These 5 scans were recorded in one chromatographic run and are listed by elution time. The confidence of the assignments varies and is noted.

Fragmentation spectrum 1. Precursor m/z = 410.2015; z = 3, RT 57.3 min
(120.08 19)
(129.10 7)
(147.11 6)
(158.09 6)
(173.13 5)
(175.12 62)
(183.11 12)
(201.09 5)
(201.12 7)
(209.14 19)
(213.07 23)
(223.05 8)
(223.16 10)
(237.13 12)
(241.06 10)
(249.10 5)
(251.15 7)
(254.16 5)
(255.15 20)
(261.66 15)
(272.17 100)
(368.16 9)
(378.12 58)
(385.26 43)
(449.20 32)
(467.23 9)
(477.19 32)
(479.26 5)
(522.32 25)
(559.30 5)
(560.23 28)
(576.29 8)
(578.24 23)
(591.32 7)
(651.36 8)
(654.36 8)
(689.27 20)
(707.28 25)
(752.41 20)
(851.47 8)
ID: C[+39.9949]PHVTEHIPR
Conf.: 75%
Fragment assignments:
175.12,y1
272.17,y2
385.26,y3
522.32,y4
261.66,y4++
651.36,y5
752.41,y6
851.47,y7
241.06,b2
378.12,b3
477.19,b4
578.24,b5
707.28,b6
158.09,y1-NH3
254.16,y2-H2O
255.15,y2-NH3
223.05,b2-H2O
560.23,b5-H2O
689.27,b6-H2O
213.07,a2
449.20,a4
173.13,internal VT-CO
183.11,internal VT-H2O
201.12,internal VT
209.14,internal HV-CO
223.16,internal HI-CO
237.13,internal HV
251.15,internal HI
368.16,internal TEH
467.23,internal HVTE

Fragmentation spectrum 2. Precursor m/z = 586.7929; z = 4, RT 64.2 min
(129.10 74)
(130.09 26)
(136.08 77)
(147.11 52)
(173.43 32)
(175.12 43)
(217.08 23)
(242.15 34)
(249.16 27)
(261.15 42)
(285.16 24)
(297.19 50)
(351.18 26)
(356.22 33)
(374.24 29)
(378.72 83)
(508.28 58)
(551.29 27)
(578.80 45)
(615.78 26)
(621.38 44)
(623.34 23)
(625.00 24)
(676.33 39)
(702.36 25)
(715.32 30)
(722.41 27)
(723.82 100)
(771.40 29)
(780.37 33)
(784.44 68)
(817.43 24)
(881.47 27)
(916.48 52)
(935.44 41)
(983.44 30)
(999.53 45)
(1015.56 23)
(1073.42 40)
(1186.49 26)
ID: HKLEIYISEGTHSTEEDINK selected as M+1
Conf.: 90%
Fragment assignments:
147.11,y1
261.15,y2
374.24,y3
935.44,y8
615.78,y11++
723.82,y13++
780.37,y14++
508.28,b4
621.38,b5
784.44,b6
129.10,y1-H2O
130.09,y1-NH3
715.32,y13-NH3++
356.22,internal LEI
136.08,imm(Y)

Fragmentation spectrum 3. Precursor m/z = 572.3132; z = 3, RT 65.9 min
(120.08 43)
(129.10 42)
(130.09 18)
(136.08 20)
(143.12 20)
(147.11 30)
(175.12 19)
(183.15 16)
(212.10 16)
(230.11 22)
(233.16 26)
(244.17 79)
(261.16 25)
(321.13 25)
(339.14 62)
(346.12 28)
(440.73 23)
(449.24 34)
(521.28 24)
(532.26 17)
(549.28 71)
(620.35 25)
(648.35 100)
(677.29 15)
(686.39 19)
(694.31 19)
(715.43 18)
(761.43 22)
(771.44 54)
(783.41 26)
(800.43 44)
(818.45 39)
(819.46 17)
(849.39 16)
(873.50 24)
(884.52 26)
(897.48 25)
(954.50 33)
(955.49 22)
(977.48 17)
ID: SNHPIVLGPNNTNLPK
Conf.: 99%
Fragment assignments:
147.11,y1
244.17,y2
686.39,y6
800.43,y7
897.48,y8
449.24,y8++
954.50,y9
339.14,b3
549.28,b5
648.35,b6
761.43,b7
818.45,b8
129.10,y1-H2O
130.09,y1-NH3
783.41,y7-NH3
440.73,y8-NH3++
321.13,b3-H2O
532.26,b5-NH3
521.28,a5
620.35,a6
212.10,internal PN

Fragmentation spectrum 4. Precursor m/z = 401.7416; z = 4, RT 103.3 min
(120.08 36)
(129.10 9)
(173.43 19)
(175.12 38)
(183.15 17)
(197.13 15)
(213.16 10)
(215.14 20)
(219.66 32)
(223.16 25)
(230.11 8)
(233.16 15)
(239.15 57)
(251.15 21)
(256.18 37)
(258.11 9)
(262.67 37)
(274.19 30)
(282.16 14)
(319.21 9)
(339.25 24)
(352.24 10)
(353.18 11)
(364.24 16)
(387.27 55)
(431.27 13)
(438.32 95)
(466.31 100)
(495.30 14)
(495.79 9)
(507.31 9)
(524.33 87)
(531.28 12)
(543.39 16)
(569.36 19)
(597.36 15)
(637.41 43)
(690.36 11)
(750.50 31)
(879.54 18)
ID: VRPIMQELLHIVR
Conf.: 99%
Fragment assignments:
175.12,y1
274.19,y2
387.27,y3
524.33,y4
262.67,y4++
637.41,y5
319.21,y5++
750.50,y6
879.54,y7
256.18,b2
466.31,b4
597.36,b5
431.27,y7-H2O++
495.30,y8-H2O++
495.79,y8-NH3++
239.15,b2-NH3
120.08,b2-NH3++
438.32,a4
569.36,a5
213.16,internal IV
223.16,internal LH-CO
251.15,internal LH
364.24,internal LLH

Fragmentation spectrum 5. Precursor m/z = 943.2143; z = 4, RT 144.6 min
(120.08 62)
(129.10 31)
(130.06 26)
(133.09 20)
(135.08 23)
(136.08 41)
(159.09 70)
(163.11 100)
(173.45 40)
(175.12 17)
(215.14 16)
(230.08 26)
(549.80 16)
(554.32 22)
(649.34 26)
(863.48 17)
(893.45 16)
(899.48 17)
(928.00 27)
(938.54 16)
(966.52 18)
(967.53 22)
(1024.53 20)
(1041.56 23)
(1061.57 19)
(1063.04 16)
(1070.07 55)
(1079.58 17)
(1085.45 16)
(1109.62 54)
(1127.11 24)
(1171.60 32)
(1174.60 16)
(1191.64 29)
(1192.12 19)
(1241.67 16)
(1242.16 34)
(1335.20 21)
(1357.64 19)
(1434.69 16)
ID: DNENDNQTGLWTELGNIENNFLKPLHIGLNMSK selected as M+1
Conf.: 85%
Fragment assignments:
649.34,y6
899.48,y8
1109.62,y10
863.48,y15++
928.00,y16++
1041.56,y18++
1070.07,y19++
1241.67,y22++
230.08,b2
129.10,y1-H2O
1061.57,y19-NH3++
120.08,imm(F)
159.09,imm(W)
1242.16,y22++ M+1

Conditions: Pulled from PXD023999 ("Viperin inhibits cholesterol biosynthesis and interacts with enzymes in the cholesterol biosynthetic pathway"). The specimen is from Homo sapiens. Experimental condition: strain: HEK293T; material: cells; genotype: 3x-FLAG-viperin overexpression; treatment: anti-FLAG pull-down; extract: anti-FLAG immunoprecipitation. Enzyme: trypsin. Precursors were fragmented using HCD; instrument: Orbitrap Fusion.